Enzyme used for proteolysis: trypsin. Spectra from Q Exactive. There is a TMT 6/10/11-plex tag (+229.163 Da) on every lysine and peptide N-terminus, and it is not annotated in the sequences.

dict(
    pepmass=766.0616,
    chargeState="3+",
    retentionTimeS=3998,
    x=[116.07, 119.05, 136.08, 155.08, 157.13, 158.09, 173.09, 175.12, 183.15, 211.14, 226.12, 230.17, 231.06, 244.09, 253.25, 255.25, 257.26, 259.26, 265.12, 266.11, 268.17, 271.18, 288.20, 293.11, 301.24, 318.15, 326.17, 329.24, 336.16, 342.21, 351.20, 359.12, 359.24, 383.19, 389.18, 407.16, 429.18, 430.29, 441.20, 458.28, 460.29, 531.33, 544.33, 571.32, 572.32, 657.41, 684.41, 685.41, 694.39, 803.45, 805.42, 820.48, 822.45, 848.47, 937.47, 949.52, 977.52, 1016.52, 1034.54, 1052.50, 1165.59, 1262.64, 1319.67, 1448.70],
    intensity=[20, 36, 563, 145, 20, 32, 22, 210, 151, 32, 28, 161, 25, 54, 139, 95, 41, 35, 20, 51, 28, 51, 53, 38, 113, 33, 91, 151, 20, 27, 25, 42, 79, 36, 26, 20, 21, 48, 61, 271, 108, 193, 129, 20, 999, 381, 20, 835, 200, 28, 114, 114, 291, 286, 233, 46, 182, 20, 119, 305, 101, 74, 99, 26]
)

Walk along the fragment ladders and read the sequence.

Taking the precursor at m/z 766.0616 with its charge of 3+, we get a neutral mass of 2295.163 Da.

y series, read from the C-terminus, starting from water plus a proton (19.018):
y1 175.12: +156.10 = R
y2 288.20: +113.08 = L/I
y3 359.24: +71.04 = A
y4 460.29: +101.05 = T
y5 531.33: +71.04 = A
y6 694.39: +163.06 = Y
y7 822.45: +128.06 = Q
y8 937.47: +115.02 = D
y9 1052.50: +115.03 = D
y10 1165.59: +113.09 = L/I
y11 1262.64: +97.05 = P
y12 1319.67: +57.03 = G
y13 1448.70: +129.03 = E
Remainder from the last y ion to MH+: 847.47 = a gap of unknown composition

b series, N-terminal residue first, counted from a proton (1.007):
b1 329.24: +328.23 = V with the terminal +229.16
b2 458.28: +129.04 = E
b3 572.32: +114.04 = N
b4 685.41: +113.09 = L/I
b5 848.47: +163.06 = Y
b6 977.52: +129.05 = E
b7 1034.54: +57.02 = G

Calculated mass 2295.159 Da; matched peptide VENLYEGPLDDQYATAIR. The mass differences alone cannot distinguish L from I.

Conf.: 0.99
Labelled peaks:
imm(Y) 136.08
int(GP) 155.08
y1-NH3 158.09
int(AT) 173.09
y1 175.12
int(PL-CO) 183.15
int(PL) 211.14
whole tag 230.17
int(DD) 231.06
int(EN) 244.09
int(YE-CO) 265.12
int(GPL) 268.17
y2-NH3 271.18
y2 288.20
int(YE) 293.11
a1 301.24
int(YAT-H2O) 318.15
int(PLD) 326.17
b1 329.24
int(YAT) 336.16
y3-NH3 342.21
int(DDQ) 359.12
y3 359.24
int(GPLD) 383.19
int(DQY) 407.16
a2 430.29
int(PLDD) 441.20
b2 458.28
y4 460.29
y5 531.33
a3 544.33
b3 572.32
a4 657.41
b4 685.41
y6 694.39
y7-NH3 805.42
a5 820.48
y7 822.45
b5 848.47
y8 937.47
a6 949.52
b6 977.52
b7-H2O 1016.52
b7 1034.54
y9 1052.50
y10 1165.59
y11 1262.64
y12 1319.67
y13 1448.70